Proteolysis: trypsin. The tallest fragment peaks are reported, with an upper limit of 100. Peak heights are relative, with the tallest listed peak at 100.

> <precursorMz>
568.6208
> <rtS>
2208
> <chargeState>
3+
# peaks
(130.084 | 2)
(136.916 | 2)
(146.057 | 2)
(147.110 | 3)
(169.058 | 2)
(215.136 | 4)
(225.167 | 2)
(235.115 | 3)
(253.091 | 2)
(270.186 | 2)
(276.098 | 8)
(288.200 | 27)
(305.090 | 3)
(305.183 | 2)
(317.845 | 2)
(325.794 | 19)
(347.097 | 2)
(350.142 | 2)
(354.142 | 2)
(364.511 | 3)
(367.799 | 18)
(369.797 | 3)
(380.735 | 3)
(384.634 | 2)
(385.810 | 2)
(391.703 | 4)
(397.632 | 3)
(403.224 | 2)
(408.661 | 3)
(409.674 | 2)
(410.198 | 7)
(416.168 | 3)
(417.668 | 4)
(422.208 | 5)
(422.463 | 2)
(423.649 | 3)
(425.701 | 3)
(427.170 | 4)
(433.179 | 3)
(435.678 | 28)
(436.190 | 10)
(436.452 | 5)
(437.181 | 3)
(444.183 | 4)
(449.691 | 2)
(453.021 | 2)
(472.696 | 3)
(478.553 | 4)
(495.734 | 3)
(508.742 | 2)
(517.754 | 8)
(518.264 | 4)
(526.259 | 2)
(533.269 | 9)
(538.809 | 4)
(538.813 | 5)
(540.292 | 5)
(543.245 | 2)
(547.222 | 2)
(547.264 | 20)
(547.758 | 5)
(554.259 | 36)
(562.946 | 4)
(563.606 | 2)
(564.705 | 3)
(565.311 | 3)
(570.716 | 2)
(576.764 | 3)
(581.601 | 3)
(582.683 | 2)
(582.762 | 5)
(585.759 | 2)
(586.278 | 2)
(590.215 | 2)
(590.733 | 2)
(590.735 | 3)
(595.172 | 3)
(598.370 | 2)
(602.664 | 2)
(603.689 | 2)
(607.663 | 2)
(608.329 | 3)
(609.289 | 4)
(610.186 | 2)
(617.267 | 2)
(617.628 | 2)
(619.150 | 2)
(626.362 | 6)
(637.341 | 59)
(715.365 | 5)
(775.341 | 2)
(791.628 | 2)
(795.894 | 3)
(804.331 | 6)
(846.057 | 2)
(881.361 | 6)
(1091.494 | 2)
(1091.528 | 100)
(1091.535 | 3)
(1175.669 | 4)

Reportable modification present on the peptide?
No, none.

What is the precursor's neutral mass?
(m/z − 1.00728) × 3 = 1702.841 Da.

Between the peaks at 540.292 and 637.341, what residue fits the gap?
The difference is 97.049, which corresponds to proline (P), residue mass 97.053.

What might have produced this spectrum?
ITNNGLTESHPHDIR
Confidence: 99%

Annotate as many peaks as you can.
mz,ion
215.14,b2
288.20,y2
350.14,int PHD
403.22,y3
422.21,y7-H2O++
495.73,y8++
540.29,y4
562.95,prec-NH3+++
637.34,y5
795.89,y14++
1091.53,y9

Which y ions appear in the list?
y2, y3, y4, y5, y8, y9 and y14.

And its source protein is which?
Inosine-5'-monophosphate dehydrogenase (guaB, A0A1N5TDJ3), residues 457 to 471.